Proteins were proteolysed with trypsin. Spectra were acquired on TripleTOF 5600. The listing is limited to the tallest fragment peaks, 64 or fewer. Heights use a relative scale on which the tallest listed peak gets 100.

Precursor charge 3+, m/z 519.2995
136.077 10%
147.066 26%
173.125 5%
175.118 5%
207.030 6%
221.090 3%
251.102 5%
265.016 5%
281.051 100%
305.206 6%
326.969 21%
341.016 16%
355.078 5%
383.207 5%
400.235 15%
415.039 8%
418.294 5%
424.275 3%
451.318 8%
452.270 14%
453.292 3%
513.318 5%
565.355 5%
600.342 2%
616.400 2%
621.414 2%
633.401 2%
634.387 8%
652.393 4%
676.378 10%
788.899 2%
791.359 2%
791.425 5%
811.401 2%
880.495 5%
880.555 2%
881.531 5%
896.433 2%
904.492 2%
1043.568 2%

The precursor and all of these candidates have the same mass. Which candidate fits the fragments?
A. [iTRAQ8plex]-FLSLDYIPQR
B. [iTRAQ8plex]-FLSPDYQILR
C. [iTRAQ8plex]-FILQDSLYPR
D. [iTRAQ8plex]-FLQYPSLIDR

Candidate A. Matched ions (b and y): 9 for A, 4 for B, 2 for C and 2 for D.

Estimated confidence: 0.98
Explained peaks:
m/z 175.118: y1 +R
m/z 400.235: y3 +PQ
m/z 513.318: y4 +I
m/z 676.378: y5 +Y
m/z 904.492: y7 +LD
m/z 565.355: b2 +[iTRAQ8plex]-FL
m/z 652.393: b3 +S
m/z 880.495: b5 +LD
m/z 1043.568: b6 +Y
m/z 383.207: y3-NH3
m/z 634.387: b3-H2O
m/z 136.077: immonium Y